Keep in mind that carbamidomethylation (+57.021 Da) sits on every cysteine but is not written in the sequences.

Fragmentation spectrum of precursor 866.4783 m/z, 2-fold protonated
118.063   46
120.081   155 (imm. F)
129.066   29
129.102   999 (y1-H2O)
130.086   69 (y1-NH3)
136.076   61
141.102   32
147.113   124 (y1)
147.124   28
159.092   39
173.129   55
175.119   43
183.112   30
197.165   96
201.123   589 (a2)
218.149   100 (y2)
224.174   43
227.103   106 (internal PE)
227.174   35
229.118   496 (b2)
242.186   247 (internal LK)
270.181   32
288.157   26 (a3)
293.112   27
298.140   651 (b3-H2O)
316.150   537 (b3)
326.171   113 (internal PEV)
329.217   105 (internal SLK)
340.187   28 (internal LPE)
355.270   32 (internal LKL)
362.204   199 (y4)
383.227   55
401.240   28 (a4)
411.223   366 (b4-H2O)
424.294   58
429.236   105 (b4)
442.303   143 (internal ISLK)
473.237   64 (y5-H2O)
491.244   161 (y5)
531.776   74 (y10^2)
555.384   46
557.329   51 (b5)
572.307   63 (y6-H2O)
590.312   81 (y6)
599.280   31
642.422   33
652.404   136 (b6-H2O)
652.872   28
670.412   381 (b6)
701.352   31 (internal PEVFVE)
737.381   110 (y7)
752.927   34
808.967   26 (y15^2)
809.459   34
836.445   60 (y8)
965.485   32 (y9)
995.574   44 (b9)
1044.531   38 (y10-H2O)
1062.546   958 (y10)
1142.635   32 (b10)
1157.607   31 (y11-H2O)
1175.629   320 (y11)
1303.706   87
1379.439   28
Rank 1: DISLKLPEVFVEGSAK
Confidence in the match: very strong, 99%
Calculated mass: 1730.9455 Da | Precursor mass error: -2.0 ppm | Intensity explained: 89% | Backbone bonds with an ion: 14 of 15

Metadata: The sample was sourced from Salmo salar. Sample conditions: material: blood serum. Digestion enzyme: trypsin. Acquired on Q Exactive with HCD.